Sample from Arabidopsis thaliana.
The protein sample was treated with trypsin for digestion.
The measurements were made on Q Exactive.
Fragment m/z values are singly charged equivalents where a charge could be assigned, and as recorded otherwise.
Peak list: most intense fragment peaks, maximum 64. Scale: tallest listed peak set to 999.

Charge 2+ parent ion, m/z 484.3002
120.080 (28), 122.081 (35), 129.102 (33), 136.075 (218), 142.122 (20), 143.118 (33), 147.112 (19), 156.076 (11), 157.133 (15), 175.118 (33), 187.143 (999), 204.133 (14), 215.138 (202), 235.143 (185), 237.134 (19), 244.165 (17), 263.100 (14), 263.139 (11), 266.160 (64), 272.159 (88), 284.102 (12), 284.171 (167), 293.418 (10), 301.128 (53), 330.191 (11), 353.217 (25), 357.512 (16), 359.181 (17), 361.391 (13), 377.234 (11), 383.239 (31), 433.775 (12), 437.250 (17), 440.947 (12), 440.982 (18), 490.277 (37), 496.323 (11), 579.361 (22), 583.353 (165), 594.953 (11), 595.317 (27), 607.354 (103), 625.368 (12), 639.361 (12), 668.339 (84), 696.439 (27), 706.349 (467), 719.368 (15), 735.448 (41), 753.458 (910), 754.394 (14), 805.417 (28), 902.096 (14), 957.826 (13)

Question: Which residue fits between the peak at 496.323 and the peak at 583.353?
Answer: The residue matching the gap of 87.030 is serine (S), residue mass 87.032.

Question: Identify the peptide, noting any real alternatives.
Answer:
- TIGISLVHK, confident

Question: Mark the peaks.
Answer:
ion	m/z
y1-H2O	129.102
y1	147.112
a2	187.143
b2	215.138
internal VH	237.134
a3	244.165
y2-H2O	266.160
b3	272.159
y2	284.171
y7 2+	377.234
y3	383.239
y8 2+	433.775
internal SLVH	437.250
y4	496.323
y5	583.353
y6	696.439
y7-H2O	735.448
y7	753.458

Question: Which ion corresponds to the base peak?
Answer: m/z 187.143 is a2: the first 2 residues (TI), charge 1+, minus CO.

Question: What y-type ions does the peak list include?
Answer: y1, y2, y3, y4, y5, y6, y7 and y8.